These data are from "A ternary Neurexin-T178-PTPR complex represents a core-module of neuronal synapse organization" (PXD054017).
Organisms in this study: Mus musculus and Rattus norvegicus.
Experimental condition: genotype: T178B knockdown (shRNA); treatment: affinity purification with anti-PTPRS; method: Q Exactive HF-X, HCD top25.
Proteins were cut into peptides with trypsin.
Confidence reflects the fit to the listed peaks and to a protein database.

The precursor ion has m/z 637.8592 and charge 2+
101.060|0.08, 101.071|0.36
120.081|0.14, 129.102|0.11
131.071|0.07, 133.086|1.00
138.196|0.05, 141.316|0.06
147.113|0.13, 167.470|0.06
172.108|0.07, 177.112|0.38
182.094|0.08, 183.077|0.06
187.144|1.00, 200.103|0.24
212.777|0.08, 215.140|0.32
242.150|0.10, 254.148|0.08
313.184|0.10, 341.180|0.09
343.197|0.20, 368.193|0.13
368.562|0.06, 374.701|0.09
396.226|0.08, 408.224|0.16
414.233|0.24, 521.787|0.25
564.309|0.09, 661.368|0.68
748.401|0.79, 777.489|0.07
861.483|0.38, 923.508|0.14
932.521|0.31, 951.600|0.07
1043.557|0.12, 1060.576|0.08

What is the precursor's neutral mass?
(m/z − 1.00728) × 2 = 1273.704 Da.

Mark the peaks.
ion	m/z
y1 +K	147.113
y3 +NF	408.224
y4 +K(fo)	564.309
y5 +P	661.368
y6 +S	748.401
y6 2+	374.701
y7 +I	861.483
y8 +A	932.521
y9 +Q	1060.576
b2 +TL	215.140
b3 +Q	343.197
b4 +A	414.233
y1-H2O	129.102
y9-NH3	1043.557
y9-H2O 2+	521.787
b4-H2O	396.226
a2	187.144
internal-QA-CO	172.108
internal-QA	200.103
internal-LQ	242.150
internal-PK(fo)	254.148
internal-LQA	313.184
internal-SPK(fo)	341.180
internal-PK(fo)N	368.193
imm. Q	101.071
imm. F	120.081

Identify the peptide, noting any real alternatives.
TLQAISPK(fo)NFK [0.90]